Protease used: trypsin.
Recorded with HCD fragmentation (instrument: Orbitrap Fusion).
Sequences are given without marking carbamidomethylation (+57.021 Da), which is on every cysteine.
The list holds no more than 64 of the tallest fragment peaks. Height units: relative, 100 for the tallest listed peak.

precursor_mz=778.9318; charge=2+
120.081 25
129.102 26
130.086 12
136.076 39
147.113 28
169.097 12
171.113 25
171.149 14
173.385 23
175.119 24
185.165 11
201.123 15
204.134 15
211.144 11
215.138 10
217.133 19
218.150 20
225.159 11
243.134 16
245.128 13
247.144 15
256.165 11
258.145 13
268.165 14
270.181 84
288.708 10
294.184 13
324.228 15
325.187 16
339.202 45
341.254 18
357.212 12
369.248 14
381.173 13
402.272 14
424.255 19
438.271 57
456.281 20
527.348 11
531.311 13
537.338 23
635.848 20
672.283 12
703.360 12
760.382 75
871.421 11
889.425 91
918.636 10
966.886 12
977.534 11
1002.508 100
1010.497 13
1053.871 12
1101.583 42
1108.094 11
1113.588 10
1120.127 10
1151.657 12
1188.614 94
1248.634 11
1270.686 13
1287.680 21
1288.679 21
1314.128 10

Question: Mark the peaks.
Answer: y10 1002.508, y12 1188.614, y9 889.425, b3 270.181, y8 760.382, b5-H2O 438.271, y11 1101.583, y1 147.113, y1-H2O 129.102, b2 171.113, b6-H2O 537.338, y13 iso1 1288.679, y13 1287.680, y2 218.150, b5 456.281, a4 341.254, internal IE 243.134, y2-NH3 201.123, y4 402.272, b4 369.248, y5 531.311, y1-NH3 130.086, y7 703.360, internal GVV 256.165, y9-H2O 871.421, internal IE-CO 215.138

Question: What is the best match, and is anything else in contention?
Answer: IGVVSVIEGGDEAIAK, probability 99%

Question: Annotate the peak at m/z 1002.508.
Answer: mz=1002.508; ion=y10; description=the last 10 residues (IEGGDEAIAK), charge 1+

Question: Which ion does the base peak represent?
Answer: m/z 1002.508 represents y10, namely the last 10 residues (IEGGDEAIAK), charge 1+.

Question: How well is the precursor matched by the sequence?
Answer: +2.1 ppm, based on a calculated m/z of 778.9301.

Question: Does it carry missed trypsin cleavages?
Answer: There are none.